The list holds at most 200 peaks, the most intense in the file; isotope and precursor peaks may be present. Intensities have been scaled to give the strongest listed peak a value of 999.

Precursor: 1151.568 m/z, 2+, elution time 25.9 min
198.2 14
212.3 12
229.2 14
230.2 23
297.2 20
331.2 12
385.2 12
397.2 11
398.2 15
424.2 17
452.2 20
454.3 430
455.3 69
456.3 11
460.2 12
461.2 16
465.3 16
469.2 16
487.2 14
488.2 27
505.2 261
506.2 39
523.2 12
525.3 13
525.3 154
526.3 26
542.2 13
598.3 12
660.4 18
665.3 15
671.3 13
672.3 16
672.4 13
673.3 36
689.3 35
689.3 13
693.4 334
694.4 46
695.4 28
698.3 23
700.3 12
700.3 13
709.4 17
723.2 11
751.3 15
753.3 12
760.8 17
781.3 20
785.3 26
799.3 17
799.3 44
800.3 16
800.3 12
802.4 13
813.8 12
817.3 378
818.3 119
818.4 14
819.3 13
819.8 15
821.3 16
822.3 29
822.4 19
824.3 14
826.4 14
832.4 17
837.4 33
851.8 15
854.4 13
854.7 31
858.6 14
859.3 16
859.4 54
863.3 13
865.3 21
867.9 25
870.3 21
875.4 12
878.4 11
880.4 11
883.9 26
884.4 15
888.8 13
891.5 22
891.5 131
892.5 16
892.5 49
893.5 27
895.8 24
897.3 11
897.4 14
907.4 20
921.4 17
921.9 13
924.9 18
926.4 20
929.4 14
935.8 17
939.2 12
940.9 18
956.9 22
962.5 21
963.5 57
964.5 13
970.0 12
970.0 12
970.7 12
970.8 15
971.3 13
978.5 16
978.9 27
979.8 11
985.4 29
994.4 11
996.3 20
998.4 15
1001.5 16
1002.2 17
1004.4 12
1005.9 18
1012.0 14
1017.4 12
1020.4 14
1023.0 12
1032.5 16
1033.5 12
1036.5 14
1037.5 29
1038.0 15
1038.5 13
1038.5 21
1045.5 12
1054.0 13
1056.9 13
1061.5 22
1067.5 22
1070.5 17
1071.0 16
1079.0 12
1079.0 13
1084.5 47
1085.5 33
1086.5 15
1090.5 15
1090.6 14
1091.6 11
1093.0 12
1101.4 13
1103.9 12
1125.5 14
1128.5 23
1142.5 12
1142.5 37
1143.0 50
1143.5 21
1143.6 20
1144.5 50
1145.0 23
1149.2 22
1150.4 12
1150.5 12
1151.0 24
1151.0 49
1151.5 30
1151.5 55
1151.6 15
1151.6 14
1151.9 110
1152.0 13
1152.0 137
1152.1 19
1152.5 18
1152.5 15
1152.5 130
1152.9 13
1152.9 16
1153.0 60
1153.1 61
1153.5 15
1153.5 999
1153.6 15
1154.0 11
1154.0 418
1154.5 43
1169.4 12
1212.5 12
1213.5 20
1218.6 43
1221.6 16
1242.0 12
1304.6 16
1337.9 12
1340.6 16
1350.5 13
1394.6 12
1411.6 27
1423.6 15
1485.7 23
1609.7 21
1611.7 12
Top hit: SGGSSEPSQPAVQQAPTPAAPQPL
Conf.: 90%
Other possibilities: none
PTMs: none | Molecular formula: C98H156N28O36 | Calculated mass: 2301.1237 Da | Intensity explained: 34% | Bonds covered: 12 of 23 | Protein: Coiled-coil-helix-coiled-coil-helix domain-containing protein 10, mitochondrial (CHCHD10, Q8WYQ3) | Organism: Homo sapiens
Peak assignments:
- y2, 229.2
- y4, 454.3
- y4 M+1, 455.3
- b6-18, 487.2
- b6, 505.2
- b6 M+1, 506.2
- y5, 525.3
- y5 M+1, 526.3
- b8-18, 671.3
- b8, 689.3
- y7, 693.4
- y7 M+1, 694.4
- b9-18, 799.3
- b9, 817.3
- b9 M+1, 818.3
- y9, 891.5
- y9 M+1, 892.5
- b10-17, 897.4
- y10, 962.5
- b11, 985.4
- b12-17, 1067.5
- b12, 1084.5
- b12 M+1, 1085.5
- y11, 1090.6
- y11 M+1, 1091.6
- prec-18^2, 1142.5
- b13, 1212.5
- y12, 1218.6
- b14, 1340.6
- b15-17, 1394.6
- b15, 1411.6
- b17, 1609.7

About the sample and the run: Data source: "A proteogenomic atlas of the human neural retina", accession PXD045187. This sample is of Homo sapiens origin. Experimental condition: material: neural retina; clinical group: healthy (no visual impairment). The peptides result from digestion with chymotrypsin. Which instrument? timsTOF Pro 2. The fragment scans are low resolution (about ±0.5 m/z).